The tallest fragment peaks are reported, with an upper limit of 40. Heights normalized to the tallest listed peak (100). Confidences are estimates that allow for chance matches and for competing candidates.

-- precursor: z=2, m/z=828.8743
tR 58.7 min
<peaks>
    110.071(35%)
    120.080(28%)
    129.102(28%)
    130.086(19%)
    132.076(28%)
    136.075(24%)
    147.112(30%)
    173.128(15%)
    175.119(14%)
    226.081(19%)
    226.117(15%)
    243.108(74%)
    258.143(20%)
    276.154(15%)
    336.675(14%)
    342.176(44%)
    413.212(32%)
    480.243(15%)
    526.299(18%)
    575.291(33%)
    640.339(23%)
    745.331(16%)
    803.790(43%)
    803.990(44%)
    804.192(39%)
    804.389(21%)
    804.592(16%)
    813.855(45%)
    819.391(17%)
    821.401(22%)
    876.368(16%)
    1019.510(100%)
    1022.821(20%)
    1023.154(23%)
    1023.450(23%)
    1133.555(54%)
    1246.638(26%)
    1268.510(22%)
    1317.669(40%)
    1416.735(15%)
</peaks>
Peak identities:
147.112,y1
276.154,y2
745.331,b6
876.368,b7
1023.450,b8
1268.510,b10
129.102,y1-H2O
130.086,y1-NH3
258.143,y2-H2O
120.080,immonium F
What it could be:
1. MDRNVEMFMNIEK (confidence 99%)
Precursor mass error: -7.8 ppm | Cleavages seen: 6 of 12 | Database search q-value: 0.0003 | Source protein: SWI/SNF complex subunit SMARCC1 (SMARCC1, Q92922) | Organism: Homo sapiens | Precursor neutral mass: 1655.734 Da | Order not fixed by the main ion series: M1-E6, M9-N10

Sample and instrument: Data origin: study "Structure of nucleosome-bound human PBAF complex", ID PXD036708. Derived from Homo sapiens. PBAF (expressed in Expi293F cells) mixed 1:1 with acetylated nucleosome plus ADP-BeF3, cross-linked with DSS, acetone precipitated, reduced, alkylated, trypsin digested, C18 desalted; EASY-nLC, Q Exactive DDA, pLink2 analysis. Recorded for this sample: strain: Expi293F; material: purified recombinant PBAF complex bound to acetylated nucleosome; treatment: DSS cross-linking with ADP-BeF3. Proteolysis was carried out with trypsin. Note that the data were acquired on Q Exactive with HCD fragmentation.